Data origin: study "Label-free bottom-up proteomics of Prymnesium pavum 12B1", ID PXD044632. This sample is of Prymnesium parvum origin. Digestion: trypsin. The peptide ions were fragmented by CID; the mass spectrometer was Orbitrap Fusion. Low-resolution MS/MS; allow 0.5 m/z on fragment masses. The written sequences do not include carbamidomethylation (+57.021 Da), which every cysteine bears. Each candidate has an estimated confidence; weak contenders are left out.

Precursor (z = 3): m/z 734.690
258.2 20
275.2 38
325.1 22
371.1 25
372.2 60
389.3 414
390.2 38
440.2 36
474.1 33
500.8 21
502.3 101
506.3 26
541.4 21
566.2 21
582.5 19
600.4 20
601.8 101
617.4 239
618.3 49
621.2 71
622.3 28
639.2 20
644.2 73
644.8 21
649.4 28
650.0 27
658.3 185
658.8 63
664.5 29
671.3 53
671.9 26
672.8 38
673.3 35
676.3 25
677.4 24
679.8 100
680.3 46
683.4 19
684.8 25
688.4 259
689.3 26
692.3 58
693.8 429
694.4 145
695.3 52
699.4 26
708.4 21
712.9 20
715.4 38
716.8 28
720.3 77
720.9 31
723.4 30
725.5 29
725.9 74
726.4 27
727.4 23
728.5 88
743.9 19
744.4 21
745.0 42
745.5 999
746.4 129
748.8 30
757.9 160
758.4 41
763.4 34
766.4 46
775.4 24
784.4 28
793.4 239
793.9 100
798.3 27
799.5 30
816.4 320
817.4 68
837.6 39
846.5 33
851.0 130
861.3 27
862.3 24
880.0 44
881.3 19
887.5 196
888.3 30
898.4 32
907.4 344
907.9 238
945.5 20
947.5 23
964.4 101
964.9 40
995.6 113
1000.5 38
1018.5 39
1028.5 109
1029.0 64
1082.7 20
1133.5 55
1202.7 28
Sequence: FDDKDPGAVDAALAAGADINQK [0.99]
Calculated monoisotopic mass: 2201.0600 Da; Matched intensity: 65%; Protein's organism: Prymnesium parvum; Stretches of unproven order: F1-K4, P6-G7, D10-A12, Q21-K22
Explained peaks: y2-17 = 258.2, y2 = 275.2, y3-17 = 372.2, y3 = 389.3, y3 13C = 390.2, y4 = 502.3, b4 = 506.3, y5-17 = 600.4, b12^2 = 601.8, y5 = 617.4, y5 13C = 618.3, b5 = 621.2, b5 13C = 622.3, b13^2 = 658.3, y6-17 = 671.3, y6 = 688.4, y6 13C = 689.3, b14^2 = 693.8, y7 = 745.5, y7 13C = 746.4, b16^2 = 757.9, b7 = 775.4, b17^2 = 793.4, y8-17 = 799.5, y8 = 816.4, y8 13C = 817.4, b8 = 846.5, b18^2 = 851.0, y9 = 887.5, y9 13C = 888.3, b19^2 = 907.4, b9 = 945.5, b20^2 = 964.4, y10 = 1000.5, b21^2 or y21^2 = 1028.5